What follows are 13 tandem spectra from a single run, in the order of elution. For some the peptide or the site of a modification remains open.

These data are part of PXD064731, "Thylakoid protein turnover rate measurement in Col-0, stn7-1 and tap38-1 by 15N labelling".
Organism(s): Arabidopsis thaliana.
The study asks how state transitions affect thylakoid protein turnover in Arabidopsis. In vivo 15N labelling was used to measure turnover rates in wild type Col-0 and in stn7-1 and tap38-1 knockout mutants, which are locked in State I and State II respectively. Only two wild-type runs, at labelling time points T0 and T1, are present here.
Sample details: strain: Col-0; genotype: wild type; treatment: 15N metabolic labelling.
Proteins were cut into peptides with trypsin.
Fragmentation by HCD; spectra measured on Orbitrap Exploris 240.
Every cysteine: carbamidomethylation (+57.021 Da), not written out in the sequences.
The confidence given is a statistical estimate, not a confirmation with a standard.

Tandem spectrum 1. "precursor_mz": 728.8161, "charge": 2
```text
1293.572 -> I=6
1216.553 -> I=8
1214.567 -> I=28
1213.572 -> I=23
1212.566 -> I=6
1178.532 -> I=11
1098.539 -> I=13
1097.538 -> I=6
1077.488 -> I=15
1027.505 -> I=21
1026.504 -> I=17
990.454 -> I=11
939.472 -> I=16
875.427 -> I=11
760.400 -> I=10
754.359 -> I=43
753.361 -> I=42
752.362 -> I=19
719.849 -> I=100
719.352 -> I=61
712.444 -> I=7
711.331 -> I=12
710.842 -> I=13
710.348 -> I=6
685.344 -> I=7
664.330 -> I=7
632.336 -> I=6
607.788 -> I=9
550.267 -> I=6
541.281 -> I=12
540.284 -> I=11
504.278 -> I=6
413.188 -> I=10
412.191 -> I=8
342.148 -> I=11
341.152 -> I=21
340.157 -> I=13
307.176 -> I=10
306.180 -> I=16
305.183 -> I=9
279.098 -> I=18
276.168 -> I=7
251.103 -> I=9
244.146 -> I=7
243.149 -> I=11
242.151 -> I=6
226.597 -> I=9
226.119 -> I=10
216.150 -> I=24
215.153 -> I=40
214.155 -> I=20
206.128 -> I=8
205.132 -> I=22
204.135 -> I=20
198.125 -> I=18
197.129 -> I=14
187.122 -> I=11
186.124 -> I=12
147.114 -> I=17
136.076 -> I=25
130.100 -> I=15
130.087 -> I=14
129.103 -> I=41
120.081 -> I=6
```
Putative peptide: YDTSDDQQDITR
Confidence: 0.90
Peaks accounted for:
imm Y 136.076
a2 251.103
y2 276.168
b2 279.098
y4 504.278
y5 632.336
y6 760.400
y7 875.427
y8 990.454
y9 1077.488
y10 1178.532
y11 1293.572

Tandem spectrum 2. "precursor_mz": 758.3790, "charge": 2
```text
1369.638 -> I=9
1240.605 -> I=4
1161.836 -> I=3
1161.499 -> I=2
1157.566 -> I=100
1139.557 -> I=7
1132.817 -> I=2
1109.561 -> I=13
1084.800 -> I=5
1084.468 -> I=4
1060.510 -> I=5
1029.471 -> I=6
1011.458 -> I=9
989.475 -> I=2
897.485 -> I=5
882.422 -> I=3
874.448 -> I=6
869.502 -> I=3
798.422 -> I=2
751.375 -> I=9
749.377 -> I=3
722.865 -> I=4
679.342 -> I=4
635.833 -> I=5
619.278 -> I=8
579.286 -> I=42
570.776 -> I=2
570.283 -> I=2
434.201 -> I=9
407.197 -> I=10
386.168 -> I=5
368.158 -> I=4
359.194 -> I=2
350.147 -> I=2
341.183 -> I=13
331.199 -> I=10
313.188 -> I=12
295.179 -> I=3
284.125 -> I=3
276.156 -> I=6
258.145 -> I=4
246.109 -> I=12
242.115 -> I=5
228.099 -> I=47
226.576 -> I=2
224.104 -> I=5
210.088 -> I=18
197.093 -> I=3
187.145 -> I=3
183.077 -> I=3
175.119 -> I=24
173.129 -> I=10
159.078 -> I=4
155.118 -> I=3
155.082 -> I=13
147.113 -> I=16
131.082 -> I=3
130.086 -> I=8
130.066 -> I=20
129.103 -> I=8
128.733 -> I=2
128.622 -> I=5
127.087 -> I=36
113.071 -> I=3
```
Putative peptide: ASSIPADRVPDMEK
Confidence: 0.99
Peaks accounted for:
y1-H2O 129.103
y1-NH3 130.086
a2 131.082
y1 147.113
b2 159.078
b3-H2O 228.099
b3 246.109
y2-H2O 258.145
y2 276.156
int(PAD) 284.125
a4 331.199
b4-H2O 341.183
b4 359.194
y3 407.197
y10-H2O++ 570.283
y10-NH3++ 570.776
y10++ 579.286
y5 619.278
y11++ 635.833
y12++ 679.342
y13++ 722.865
precursor-H2O++ 749.377
y7 874.448
b9 897.485
y8 989.475
y9 1060.510
b11 1109.561
y10-H2O 1139.557
y10 1157.566
b12 1240.605
b13 1369.638

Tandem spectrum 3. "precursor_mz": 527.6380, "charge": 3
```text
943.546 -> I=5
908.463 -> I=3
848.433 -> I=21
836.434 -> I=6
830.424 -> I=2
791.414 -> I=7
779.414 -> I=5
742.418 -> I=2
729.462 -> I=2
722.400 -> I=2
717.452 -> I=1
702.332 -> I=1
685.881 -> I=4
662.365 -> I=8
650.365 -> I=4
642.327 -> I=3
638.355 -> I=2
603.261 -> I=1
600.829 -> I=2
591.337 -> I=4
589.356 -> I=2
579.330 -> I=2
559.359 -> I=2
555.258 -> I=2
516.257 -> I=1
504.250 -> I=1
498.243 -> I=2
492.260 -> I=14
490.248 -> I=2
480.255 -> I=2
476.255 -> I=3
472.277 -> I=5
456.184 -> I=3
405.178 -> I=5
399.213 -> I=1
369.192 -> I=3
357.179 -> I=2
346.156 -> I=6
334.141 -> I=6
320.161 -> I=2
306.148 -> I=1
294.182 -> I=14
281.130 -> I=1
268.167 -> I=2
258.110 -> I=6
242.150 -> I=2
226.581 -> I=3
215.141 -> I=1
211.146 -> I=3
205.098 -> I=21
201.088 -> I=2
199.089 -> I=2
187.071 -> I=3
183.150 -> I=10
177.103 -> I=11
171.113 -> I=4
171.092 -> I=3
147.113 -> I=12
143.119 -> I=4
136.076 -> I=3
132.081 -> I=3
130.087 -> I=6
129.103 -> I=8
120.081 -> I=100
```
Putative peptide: PLGLAADPEKLDTLK
Confidence: 0.90
Peaks accounted for:
y1-H2O 129.103
y1-NH3 130.087
y1 147.113
a2 183.150
b2 211.146
b3 268.167
y8++ 472.277
y5 589.356
y11++ 600.829
b7 638.355
y13++ 685.881
y6 717.452
y14++ 742.418
y8 943.546

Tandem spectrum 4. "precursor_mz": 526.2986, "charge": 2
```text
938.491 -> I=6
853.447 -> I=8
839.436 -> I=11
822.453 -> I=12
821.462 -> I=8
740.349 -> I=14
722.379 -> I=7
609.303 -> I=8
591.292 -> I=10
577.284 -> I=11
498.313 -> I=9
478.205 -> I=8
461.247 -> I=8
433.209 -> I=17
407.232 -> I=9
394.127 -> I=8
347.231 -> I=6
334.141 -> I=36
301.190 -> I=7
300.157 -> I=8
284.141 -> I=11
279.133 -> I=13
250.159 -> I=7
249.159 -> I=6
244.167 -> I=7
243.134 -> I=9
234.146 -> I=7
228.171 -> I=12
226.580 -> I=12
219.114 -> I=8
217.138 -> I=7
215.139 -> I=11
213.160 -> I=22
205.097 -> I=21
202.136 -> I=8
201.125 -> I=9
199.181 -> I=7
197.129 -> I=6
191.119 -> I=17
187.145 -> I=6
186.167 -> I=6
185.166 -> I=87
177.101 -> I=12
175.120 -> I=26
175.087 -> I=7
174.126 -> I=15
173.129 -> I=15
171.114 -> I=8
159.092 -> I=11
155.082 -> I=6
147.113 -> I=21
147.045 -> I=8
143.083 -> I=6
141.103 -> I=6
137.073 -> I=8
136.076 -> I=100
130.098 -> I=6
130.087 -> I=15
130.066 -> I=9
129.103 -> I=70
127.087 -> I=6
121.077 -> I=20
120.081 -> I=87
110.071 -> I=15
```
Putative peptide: IVGFEVKPY
Confidence: 0.35
Close rivals: GFKRDTISK, probability 0.15; other, probability 0.50
Peaks accounted for for the leading candidate:
imm F 120.081
imm Y 136.076
a2 185.166
a2 isotope 186.167
b2 213.160
y2 279.133
int(GFE) 334.141
y3 407.232
int(VGFE) 433.209
y8-NH3++ 461.247
y7 839.436
y8 938.491

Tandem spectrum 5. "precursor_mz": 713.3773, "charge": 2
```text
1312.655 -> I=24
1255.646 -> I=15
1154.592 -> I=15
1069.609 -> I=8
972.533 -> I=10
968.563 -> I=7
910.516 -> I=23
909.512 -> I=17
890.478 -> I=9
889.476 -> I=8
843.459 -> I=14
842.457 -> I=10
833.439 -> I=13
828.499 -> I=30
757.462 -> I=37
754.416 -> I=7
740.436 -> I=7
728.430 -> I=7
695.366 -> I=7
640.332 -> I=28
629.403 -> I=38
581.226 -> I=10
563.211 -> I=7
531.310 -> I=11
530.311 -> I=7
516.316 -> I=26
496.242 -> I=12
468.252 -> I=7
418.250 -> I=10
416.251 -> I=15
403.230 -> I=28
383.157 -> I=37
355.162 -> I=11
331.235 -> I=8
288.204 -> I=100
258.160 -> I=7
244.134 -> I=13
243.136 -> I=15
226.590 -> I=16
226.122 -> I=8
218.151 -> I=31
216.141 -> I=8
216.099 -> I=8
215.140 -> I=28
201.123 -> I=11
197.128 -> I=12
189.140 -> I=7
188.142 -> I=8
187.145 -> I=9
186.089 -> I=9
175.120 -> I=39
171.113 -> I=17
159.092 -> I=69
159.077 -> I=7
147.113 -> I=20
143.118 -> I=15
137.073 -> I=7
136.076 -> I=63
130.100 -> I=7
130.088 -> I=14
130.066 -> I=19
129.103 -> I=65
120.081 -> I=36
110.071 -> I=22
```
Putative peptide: LGTD[-18.0106]DNAQLLDIR
Confidence: 0.45
Close rivals: LGTDD[-18.0106]NAQLLDIR, probability 0.45
Peaks accounted for for the leading candidate:
a2 143.118
b2 171.113
y1 175.120
y2 288.204
y3 403.230
y4 516.316
b6-NH3 581.226
y5 629.403
y6-NH3 740.436
y6 757.462
y7 828.499
y10 1154.592
y11 1255.646
y12 1312.655

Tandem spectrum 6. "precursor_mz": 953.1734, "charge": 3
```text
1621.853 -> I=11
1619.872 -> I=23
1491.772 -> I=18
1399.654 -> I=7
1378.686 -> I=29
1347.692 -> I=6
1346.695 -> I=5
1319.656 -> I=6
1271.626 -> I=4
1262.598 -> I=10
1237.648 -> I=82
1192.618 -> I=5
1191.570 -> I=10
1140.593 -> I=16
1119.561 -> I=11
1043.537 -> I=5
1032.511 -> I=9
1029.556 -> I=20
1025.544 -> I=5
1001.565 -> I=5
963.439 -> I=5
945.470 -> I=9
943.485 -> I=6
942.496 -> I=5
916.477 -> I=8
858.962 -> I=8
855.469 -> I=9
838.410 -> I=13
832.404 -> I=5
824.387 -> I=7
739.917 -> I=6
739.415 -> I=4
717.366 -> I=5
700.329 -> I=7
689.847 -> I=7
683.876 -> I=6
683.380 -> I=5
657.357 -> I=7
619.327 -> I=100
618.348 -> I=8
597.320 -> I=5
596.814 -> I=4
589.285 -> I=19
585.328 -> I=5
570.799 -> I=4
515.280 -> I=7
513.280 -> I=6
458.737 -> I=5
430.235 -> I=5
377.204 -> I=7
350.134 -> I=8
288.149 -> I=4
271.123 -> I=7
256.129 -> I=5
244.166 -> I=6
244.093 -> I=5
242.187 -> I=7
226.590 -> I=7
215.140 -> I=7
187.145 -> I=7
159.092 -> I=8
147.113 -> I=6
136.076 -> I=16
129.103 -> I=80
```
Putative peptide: MRPLSPYAIYADLKPPTSPTPASTGPK picked at isotope +1
Confidence: 0.99
Peaks accounted for:
y1-H2O 129.103
imm Y 136.076
y1 147.113
int(LK) 242.187
y2 244.166
int(PAS) 256.129
b2-NH3 271.123
b2 288.149
int(YAD) 350.134
b8++ 458.737
b9++ 515.280
y12++ 570.799
b10++ 596.814
b10++ isotope 597.320
y13++ 619.327
y7 657.357
y14++ 683.380
y14++ isotope 683.876
b12++ 689.847
y15++ 739.917
y9 855.469
b15++ 858.962
b8 916.477
y10 942.496
a9 1001.565
b9 1029.556
y11 1043.537
y12 1140.593
b10 1192.618
y13 1237.648
b26-H2O++ 1346.695
b12 1378.686
b13 1491.772
b14 1619.872

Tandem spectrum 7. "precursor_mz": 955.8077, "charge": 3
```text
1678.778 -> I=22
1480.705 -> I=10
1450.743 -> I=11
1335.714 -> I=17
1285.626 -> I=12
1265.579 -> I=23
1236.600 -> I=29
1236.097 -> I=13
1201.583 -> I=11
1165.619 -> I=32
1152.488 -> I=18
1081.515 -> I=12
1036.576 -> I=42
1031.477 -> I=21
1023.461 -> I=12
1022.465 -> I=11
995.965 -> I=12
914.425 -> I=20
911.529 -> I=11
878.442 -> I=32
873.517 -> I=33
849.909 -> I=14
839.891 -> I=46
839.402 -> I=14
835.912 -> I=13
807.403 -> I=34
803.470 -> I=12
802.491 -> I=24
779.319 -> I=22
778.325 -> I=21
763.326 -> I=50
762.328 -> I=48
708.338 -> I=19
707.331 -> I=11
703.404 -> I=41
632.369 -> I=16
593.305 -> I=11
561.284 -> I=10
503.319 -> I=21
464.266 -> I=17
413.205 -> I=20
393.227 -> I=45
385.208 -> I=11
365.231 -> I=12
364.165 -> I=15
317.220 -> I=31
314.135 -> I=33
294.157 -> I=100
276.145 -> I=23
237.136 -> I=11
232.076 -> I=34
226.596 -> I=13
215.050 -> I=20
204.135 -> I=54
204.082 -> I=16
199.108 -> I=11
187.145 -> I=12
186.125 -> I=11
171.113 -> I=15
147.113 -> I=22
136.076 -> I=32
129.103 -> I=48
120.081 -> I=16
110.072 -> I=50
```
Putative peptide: GVHVAEDVAKDYEDGLEYAVAESVIGK picked at isotope +2
Confidence: 0.99
Peaks accounted for:
imm H 110.072
a2 129.103
imm Y 136.076
y1 147.113
int(VA) 171.113
y2-H2O 186.125
y2 204.135
int(VH) 237.136
b3-H2O 276.145
b3 294.157
y3 317.220
a4 365.231
b4 393.227
b5 464.266
y5 503.319
b11++ 561.284
b6 593.305
y6 632.369
y7 703.404
b13++ 707.331
b7 708.338
b8 807.403
b16++ 849.909
y9 873.517
b9 878.442
b17++ 914.425
b18++ 995.965
b19-H2O++ 1022.465
b19++ 1031.477
y10 1036.576
y11 1165.619
y23++ 1236.097
y23++ isotope 1236.600
b24-NH3++ 1265.579
y24++ 1285.626
y13 1335.714
y14 1450.743

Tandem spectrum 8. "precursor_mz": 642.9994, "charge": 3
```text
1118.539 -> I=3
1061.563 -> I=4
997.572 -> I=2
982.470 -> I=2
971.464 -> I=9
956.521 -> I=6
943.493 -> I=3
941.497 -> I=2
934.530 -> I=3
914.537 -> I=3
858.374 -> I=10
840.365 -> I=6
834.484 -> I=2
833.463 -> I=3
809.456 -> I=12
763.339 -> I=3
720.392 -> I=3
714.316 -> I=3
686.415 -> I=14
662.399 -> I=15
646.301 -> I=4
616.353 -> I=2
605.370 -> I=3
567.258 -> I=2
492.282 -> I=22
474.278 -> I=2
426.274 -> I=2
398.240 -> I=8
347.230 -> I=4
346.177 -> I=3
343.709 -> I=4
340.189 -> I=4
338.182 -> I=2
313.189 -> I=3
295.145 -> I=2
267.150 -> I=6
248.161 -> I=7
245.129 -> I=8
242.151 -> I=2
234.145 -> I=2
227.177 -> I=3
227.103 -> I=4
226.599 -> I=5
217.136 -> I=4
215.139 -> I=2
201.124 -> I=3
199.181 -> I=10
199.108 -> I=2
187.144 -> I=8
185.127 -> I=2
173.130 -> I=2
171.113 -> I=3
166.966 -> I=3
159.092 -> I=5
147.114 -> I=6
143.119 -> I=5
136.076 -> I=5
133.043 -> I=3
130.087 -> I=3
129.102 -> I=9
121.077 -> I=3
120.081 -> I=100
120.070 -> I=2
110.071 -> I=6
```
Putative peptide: TVHNN[+0.9840]FSGLFFGLPFTK
Confidence: 0.50
Close rivals: TVHN[+0.9840]NFSGLFFGLPFTK, probability 0.45
Peaks accounted for for the leading candidate:
imm H 110.071
imm F 120.081
y1-H2O 129.102
y1-NH3 130.087
int(GL-CO) 143.119
y1 147.114
int(GL) 171.113
a2 173.130
b2 201.124
int(PF-CO) 217.136
int(PF) 245.129
y2 248.161
int(FF-CO) 267.150
int(FF) 295.145
b3 338.182
int(PFT) 346.177
y4-H2O 474.278
y4 492.282
b5 567.258
y5 605.370
y6 662.399
b6 714.316
y7 809.456
b8-H2O 840.365
b8 858.374
y8 956.521
b9 971.464
b10 1118.539

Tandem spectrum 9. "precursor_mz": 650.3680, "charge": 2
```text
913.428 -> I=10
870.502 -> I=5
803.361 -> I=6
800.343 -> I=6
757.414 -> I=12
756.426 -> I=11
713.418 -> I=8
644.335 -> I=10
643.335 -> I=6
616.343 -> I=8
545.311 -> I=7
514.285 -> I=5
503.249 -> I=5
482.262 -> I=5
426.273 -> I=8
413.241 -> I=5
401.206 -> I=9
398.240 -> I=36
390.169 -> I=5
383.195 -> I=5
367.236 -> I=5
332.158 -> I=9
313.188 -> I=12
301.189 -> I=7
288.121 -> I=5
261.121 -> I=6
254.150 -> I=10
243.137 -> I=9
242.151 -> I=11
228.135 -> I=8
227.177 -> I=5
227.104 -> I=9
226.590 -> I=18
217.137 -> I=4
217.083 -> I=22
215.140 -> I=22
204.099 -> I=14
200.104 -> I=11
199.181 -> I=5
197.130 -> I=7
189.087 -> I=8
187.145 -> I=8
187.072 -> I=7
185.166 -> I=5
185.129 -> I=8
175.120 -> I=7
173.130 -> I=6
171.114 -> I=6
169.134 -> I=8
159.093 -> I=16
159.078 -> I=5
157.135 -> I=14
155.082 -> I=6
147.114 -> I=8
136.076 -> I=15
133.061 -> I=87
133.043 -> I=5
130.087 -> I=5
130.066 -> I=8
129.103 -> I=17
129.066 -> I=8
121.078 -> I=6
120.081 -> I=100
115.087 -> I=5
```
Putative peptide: ITGEILEIVAGAN
Confidence: 0.99
Peaks accounted for:
y1 133.061
y2-NH3 187.072
a2 187.145
b2-H2O 197.130
int(AGA) 200.104
y2 204.099
b2 215.140
int(VAG) 228.135
b3-H2O 254.150
y3 261.121
int(TGE) 288.121
y4 332.158
b4-H2O 383.195
b4 401.206
int(GEIL) 413.241
b5 514.285
b7 756.426

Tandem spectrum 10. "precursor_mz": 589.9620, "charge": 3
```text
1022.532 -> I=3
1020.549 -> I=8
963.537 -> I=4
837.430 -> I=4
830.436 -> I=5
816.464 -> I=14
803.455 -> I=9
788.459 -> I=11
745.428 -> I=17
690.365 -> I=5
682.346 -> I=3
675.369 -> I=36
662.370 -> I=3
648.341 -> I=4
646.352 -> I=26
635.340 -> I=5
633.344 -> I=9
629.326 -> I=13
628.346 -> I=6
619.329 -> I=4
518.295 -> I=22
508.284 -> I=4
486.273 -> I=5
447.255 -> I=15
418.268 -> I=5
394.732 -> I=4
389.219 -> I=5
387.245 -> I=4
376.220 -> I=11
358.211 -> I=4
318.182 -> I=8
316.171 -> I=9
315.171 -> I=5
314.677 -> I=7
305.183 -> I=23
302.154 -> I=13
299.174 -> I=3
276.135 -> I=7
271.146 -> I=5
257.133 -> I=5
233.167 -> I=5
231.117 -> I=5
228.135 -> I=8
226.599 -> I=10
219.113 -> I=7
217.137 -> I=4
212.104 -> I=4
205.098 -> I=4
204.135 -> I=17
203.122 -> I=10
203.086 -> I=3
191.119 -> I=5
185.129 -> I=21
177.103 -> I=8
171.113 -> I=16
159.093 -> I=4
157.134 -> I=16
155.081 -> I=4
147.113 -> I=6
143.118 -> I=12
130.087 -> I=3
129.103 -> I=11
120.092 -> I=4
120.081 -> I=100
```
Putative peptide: AIMAN[+0.9840]AGSSLM[+15.9949]GIGTATGK
Confidence: 0.65
Close rivals: AIMANAGSSLM[+15.9949]GIGTATGK picked at isotope +1, probability 0.10; other, probability 0.25
Peaks accounted for for the leading candidate:
y1-H2O 129.103
y1-NH3 130.087
y1 147.113
a2 157.134
b2 185.129
y2 204.135
y3 305.183
b3 316.171
y4-H2O 358.211
y4 376.220

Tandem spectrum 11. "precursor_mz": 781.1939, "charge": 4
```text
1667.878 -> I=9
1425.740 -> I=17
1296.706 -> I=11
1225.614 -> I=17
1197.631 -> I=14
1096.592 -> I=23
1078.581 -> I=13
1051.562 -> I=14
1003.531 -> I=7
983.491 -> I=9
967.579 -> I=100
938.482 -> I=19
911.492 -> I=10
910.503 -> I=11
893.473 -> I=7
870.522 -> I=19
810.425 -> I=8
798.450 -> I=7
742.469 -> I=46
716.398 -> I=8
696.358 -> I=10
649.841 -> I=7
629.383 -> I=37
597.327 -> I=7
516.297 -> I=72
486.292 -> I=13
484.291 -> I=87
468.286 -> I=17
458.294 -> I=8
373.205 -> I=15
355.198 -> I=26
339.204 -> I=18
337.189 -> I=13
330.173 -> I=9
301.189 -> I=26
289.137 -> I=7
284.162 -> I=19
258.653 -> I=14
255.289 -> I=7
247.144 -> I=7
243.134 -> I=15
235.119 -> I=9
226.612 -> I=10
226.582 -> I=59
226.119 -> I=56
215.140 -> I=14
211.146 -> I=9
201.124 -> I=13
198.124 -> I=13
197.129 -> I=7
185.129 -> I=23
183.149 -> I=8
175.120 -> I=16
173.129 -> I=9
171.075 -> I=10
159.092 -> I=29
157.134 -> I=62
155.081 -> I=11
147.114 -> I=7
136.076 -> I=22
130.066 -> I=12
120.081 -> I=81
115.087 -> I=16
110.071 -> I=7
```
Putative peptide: AISTILESISSLPHLYGQIEPQLLPIMR picked at isotope +2
Confidence: 0.90
Peaks accounted for:
imm H 110.071
imm Y 136.076
a2 157.134
int(IS-CO) 173.129
y1 175.120
int(LP-CO) 183.149
b2 185.129
int(TI-H2O) 197.129
int(PQ-CO) 198.124
int(IS) 201.124
int(LP) 211.146
int(TI) 215.140
int(PQ) 226.119
int(PH) 235.119
int(LE) 243.134
y4++ 258.653
y2-NH3 289.137
int(PQL) 339.204
b4-H2O 355.198
b4 373.205
b5-H2O 468.286
y8++ 484.291
b5 486.292
y4 516.297
y5 629.383
b14-H2O++ 716.398
y6 742.469
y7 870.522
y8 967.579
y19++ 1096.592

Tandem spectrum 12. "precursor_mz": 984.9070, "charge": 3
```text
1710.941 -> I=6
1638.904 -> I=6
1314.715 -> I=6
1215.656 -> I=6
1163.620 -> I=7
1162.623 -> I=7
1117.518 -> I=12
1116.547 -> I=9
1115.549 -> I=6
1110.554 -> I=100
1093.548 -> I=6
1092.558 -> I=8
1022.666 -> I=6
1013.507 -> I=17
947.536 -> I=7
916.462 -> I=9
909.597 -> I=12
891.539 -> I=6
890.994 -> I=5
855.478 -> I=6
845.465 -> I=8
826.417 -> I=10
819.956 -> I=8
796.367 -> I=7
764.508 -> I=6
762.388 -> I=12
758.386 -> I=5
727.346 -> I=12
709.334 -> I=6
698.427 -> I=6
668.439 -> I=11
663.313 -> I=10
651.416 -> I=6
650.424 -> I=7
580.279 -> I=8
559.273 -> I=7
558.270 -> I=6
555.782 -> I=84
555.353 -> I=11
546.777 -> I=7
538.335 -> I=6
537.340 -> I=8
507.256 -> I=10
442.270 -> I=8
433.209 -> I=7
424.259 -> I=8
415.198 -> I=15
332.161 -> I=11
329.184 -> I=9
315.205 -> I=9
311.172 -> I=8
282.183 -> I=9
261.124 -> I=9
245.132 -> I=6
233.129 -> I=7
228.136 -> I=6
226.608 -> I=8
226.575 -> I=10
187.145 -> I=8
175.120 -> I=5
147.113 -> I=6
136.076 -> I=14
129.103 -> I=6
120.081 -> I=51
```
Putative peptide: ISVLGSAFLAVLAAGPAVVEQITHLTAFR picked at isotope +1
Confidence: 0.90
Peaks accounted for:
imm F 120.081
y1 175.120
b3-H2O 282.183
y15++ 819.956
y7 845.465
y16++ 855.478
y17++ 890.994
y18++ 947.536
y10 1215.656
y11 1314.715
y15 1638.904

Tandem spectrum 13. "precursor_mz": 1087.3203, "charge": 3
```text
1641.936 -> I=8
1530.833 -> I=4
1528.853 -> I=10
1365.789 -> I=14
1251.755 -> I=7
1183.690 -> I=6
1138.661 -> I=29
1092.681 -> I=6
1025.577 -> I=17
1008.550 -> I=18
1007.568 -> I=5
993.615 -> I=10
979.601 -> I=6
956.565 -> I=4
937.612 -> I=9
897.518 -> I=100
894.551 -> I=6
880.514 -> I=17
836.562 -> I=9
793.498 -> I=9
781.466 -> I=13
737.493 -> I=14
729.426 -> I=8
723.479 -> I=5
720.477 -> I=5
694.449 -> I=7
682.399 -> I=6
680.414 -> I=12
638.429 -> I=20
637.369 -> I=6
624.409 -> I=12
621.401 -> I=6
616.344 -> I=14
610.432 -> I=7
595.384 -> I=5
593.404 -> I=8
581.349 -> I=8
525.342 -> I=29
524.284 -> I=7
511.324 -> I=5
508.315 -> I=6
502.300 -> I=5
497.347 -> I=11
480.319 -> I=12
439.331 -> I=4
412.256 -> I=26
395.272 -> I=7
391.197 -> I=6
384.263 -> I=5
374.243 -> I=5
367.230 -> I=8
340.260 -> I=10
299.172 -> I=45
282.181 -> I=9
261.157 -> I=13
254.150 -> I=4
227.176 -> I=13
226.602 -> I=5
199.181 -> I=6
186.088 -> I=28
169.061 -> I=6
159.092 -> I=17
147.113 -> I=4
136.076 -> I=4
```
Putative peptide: GQLLLIVVTPALLWVLYNILQPALNQINK picked at isotope +2
Confidence: 0.99
Peaks accounted for:
imm Y 136.076
y1 147.113
imm W 159.092
b2-NH3 169.061
b2 186.088
int(LL-CO) 199.181
int(LL) 227.176
y2 261.157
int(PAL) 282.181
b3 299.172
int(LLL) 340.260
y3 374.243
a4 384.263
int(LYN) 391.197
b4 412.256
int(LLIV) 439.331
a5 497.347
y4 502.300
b5-NH3 508.315
int(PALNQ) 524.284
b5 525.342
int(PALLW) 581.349
a6 610.432
y5 616.344
b6-NH3 621.401
int(PALNQI) 637.369
b6 638.429
int(PALLWV) 680.414
y6 729.426
b7 737.493
b8 836.562
y8 897.518
b9 937.612
y9-NH3 1008.550
y9 1025.577
y10 1138.661
y11 1251.755
y12 1365.789
y13 1528.853
y14 1641.936